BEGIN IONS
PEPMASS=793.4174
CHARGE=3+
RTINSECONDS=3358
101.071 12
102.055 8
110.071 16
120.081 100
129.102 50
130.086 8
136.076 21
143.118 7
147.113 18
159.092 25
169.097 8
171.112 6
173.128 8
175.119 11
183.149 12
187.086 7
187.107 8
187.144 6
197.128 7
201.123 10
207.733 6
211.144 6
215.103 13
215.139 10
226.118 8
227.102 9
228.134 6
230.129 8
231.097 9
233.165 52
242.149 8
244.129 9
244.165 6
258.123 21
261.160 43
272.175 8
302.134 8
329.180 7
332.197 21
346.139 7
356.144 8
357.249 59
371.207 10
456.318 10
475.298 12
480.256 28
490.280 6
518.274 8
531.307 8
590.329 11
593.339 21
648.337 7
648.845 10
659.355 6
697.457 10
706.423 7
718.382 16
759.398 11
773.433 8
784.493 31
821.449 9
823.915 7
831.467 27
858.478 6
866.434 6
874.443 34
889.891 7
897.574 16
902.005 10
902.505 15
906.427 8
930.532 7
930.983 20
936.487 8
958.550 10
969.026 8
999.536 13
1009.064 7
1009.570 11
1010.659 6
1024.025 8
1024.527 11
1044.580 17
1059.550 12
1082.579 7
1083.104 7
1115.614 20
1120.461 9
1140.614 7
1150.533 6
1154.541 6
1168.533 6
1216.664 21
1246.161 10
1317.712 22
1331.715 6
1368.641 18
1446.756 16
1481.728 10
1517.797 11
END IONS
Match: FLAWLTEAETTANVLQDATRK [very high, 99%]
Molecular formula: C106H168N28O34
Mass error: +1.1 ppm
Share of listed intensity explained: 53%
Bond coverage: 17 of 20
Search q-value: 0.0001
Protein match: Dystrophin (DMD, P11532)
Residues: 2701-2721
Protein's organism: Homo sapiens
Neutral mass: 2377.230 Da
Order not fixed by the main ion series: F1-L2, A18-R20
Assigned peaks:
Imm-Q	101.07
Imm-E	102.06
Imm-F	120.08
y1-H2O	129.10
y1-NH3	130.09
y1	147.11
Imm-W	159.09
int(LT-CO)	187.14
int(LT-H2O)	197.13
int(LT)	215.14
int(AW-CO)	230.13
int(TE)	231.10
a2	233.17
int(LQ)	242.15
int(AW)	258.12
b2	261.16
int(TEA)	302.13
b3	332.20
int(LAW)	371.21
y4	475.30
a4	490.28
b4	518.27
y5	590.33
y12++	659.36
y6	718.38
y14++	759.40
y15++	823.92
y7	831.47
y16++	874.44
y8	930.53
y17++	930.98
y18++	1024.03
y18++ 13C	1024.53
y9	1044.58
y19++	1059.55
y10	1115.61
y11	1216.66
y12	1317.71
y13	1446.76
y14	1517.80

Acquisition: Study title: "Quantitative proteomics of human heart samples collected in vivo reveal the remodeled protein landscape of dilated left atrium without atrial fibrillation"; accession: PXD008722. Species of origin: Homo sapiens. Conditions of this sample: material: right atrium biopsy; clinical group: mitral valve regurgitation; fraction: 5. Digestion enzyme: trypsin. Instrument = Q Exactive; fragmentation = HCD.